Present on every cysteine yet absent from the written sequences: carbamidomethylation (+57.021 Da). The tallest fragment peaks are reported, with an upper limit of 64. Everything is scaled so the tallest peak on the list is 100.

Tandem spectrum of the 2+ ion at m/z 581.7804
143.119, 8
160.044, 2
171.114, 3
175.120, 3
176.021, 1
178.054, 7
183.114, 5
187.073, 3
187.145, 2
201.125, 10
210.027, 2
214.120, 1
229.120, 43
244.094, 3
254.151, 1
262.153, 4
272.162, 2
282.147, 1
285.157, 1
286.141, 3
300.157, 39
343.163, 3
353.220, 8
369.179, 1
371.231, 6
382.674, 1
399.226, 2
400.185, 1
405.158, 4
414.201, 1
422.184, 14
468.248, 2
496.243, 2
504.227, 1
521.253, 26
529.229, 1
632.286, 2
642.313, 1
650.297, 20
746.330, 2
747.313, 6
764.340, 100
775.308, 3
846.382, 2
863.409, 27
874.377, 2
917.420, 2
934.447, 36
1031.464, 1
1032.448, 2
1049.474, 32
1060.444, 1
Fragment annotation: 175.120 -> y1; 262.153 -> y2; 422.184 -> y3; 521.253 -> y4; 650.297 -> y5; 764.340 -> y6; 382.674 -> y6^2; 863.409 -> y7; 934.447 -> y8; 1049.474 -> y9; 229.120 -> b2; 300.157 -> b3; 399.226 -> b4; 642.313 -> b6; 405.158 -> y3-NH3; 504.227 -> y4-NH3; 632.286 -> y5-H2O; 746.330 -> y6-H2O; 747.313 -> y6-NH3; 846.382 -> y7-NH3; 917.420 -> y8-NH3; 1031.464 -> y9-H2O; 1032.448 -> y9-NH3; 282.147 -> b3-H2O; 496.243 -> b5-NH3; 201.125 -> a2; 272.162 -> a3; 371.231 -> a4; 143.119 -> int. AV-CO; 171.114 -> int. AV; 187.073 -> int. DA; 214.120 -> int. VN; 244.094 -> int. NE; 285.157 -> int. AVN; 286.141 -> int. DAV; 343.163 -> int. VNE; 400.185 -> int. DAVN; 414.201 -> int. AVNE
Putative peptide: IDAVNEVCSR
Certainty: 99%
Modified residues: only the fixed ones
Molecular formula: C46H79N15O18S
Calculated monoisotopic mass: 1161.5448 Da
Explained intensity: 92%
Bond coverage: 9 of 9
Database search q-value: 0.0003
Protein match: Glutamate-1-semialdehyde 2,1-aminomutase (hemL, Q1Q3G1)
Species: Kuenenia stuttgartiensis
Precursor neutral mass: 1161.546 Da
Stretches of unproven order: none

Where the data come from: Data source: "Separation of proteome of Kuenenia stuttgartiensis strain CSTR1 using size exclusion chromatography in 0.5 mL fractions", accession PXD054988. The analysed material came from Candidatus Kuenenia stuttgartensis. Sample conditions: run type: fraction series; strain: CSTR1; material: cell extract; extract: size exclusion fraction F17 (0.5 mL); fraction: F17. The sample was digested using trypsin. Acquisition: HCD on Orbitrap Fusion.